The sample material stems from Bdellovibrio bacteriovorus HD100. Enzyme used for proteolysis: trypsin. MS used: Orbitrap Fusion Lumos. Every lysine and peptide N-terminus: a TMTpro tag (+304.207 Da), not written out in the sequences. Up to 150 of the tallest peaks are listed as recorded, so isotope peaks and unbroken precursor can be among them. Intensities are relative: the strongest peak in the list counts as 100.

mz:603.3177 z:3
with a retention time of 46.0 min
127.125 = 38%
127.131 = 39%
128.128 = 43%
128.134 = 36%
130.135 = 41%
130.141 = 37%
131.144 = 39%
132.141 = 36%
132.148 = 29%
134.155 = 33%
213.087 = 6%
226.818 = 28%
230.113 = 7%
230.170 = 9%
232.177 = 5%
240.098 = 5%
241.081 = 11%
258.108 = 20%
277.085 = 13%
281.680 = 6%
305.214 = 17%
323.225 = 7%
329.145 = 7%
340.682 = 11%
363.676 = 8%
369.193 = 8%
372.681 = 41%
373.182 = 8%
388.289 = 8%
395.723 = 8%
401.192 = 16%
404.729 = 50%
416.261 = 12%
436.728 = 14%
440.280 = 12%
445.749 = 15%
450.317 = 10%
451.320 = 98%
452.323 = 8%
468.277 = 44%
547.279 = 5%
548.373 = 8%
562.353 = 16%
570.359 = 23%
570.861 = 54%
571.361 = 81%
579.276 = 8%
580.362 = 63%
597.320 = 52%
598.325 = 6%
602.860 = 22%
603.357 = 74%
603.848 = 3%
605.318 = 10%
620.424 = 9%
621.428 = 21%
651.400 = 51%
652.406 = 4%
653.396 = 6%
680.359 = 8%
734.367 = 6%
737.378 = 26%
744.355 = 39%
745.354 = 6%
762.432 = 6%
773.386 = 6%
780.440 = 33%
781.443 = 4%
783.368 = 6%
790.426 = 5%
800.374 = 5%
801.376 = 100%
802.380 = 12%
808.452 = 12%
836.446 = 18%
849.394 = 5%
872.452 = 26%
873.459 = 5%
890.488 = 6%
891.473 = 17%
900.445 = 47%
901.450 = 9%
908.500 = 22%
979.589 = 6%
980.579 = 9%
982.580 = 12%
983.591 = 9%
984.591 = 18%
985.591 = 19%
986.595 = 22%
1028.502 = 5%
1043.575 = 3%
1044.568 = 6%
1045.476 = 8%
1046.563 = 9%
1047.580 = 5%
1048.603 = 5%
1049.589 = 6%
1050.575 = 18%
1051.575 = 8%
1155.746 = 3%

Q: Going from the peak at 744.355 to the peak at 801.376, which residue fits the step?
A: The peaks are 57.021 apart, matching glycine (G) with residue mass 57.021.

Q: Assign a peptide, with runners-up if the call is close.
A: YEM[Oxidation]GVQEAEK
Probability correct: 99%
Alternatives: nothing close

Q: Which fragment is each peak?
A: 451.320 y1+ | 580.362 y2+ | 651.400 y3+ | 780.440 y4+ | 908.500 y5+ | 468.277 b1+ | 597.320 b2+ | 744.355 b3+ | 801.376 b4+ | 900.445 b5+ | 1028.502 b6+ | 562.353 y2-H2O+ | 281.680 y2-H2O++ | 762.432 y4-H2O+ | 890.488 y5-H2O+ | 891.473 y5-NH3+ | 445.749 y5-H2O++ | 680.359 b3-CH4SO+ | 737.378 b4-CH4SO+ | 783.368 b4-H2O+ | 836.446 b5-CH4SO+ | 440.280 a1+ | 773.386 a4+ | 872.452 a5+ | 230.113 int. QE-CO | 240.098 int. QE-H2O | 258.108 int. QE | 277.085 int. EM[Oxidation] | 329.145 int. QEA | 305.214 intact tag | 127.125 reporter ion | 127.131 reporter ion | 128.128 reporter ion | 128.134 reporter ion | 130.135 reporter ion | 130.141 reporter ion | 131.144 reporter ion | 132.141 reporter ion | 132.148 reporter ion | 134.155 reporter ion | 452.323 y1+ iso1 | 598.325 b2+ iso1 | 652.406 y3+ iso1 | 745.354 b3+ iso1 | 781.443 y4+ iso1 | 802.380 b4+ iso1 | 873.459 a5+ iso1 | 901.450 b5+ iso1

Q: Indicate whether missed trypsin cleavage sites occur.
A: No site was missed.

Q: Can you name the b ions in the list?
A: b1, b2, b3, b4, b5 and b6.

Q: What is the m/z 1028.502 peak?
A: The peak at m/z 1028.502 belongs to b6+, i.e. the first 6 residues (YEMGVQ), charge 1+.